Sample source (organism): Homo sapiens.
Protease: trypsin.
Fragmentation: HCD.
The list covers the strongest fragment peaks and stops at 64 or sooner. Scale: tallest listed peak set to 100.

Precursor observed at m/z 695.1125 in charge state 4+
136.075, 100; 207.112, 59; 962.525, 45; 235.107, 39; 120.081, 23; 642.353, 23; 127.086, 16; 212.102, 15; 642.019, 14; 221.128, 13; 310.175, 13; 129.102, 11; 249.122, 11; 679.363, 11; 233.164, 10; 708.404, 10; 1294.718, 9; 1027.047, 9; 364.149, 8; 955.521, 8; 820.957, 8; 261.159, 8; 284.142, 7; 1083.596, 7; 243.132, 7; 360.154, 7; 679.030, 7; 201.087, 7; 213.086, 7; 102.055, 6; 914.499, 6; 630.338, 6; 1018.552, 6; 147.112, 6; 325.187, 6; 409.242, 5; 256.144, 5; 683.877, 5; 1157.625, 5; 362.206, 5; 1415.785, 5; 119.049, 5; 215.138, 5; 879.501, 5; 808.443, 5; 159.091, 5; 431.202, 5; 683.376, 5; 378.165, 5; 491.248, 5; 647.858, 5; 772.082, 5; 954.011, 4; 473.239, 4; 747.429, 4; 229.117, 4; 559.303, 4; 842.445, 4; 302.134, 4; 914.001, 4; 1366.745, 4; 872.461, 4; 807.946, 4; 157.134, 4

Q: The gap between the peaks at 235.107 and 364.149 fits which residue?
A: A gap of 129.042 fits glutamate (E), residue mass 129.043.

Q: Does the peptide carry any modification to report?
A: No modification to report.

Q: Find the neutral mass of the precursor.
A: 2776.421 Da, found by subtracting 1.00728 from the m/z and multiplying the difference by 4.

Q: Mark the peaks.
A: y(1) = 147.112; y(2) = 310.175; y(3) = 409.242; y(8) = 955.521; y(11) = 1294.718; y(11)++ = 647.858; y(12)++ = 683.376; y(13)++ = 747.429; y(14)++ = 820.957; y(15)++ = 914.001; y(16)++ = 962.525; y(16)+++ = 642.019; y(17)++ = 1027.047; y(18)++ = 1083.596; b(2) = 235.107; b(3) = 364.149; y(1)-H2O = 129.102; y(16)-NH3++ = 954.011; a(2) = 207.112; AE internal = 201.087; PN internal = 212.102; LE-CO internal = 215.138; TF-CO internal = 221.128; FL-CO internal = 233.164; LE internal = 243.132; TF internal = 249.122; FL internal = 261.159; AET internal = 302.134; ETF-H2O internal = 360.154; TFL internal = 362.206; ETF internal = 378.165; ETFL internal = 491.248; PWFK internal = 559.303; PWFKA internal = 630.338; E immonium = 102.055; F immonium = 120.081; Y immonium = 136.075; W immonium = 159.091; y(16)+++ 13C = 642.353; y(12)++ 13C = 683.877; y(15)++ 13C = 914.499

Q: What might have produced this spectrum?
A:
- YAETFLEPWFKAPNKGTFQIVYK - confident, 99%

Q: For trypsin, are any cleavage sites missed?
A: n = 2; after K11 and K15.

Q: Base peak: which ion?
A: m/z 136.075 is labelled Y immonium, which refers to the immonium ion of tyrosine.

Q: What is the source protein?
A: THUMP domain-containing protein 1 (THUMPD1, Q9NXG2), residues 179 to 201.

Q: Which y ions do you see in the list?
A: y1, y2, y3, y8, y11, y12, y13, y14, y15, y16, y17 and y18.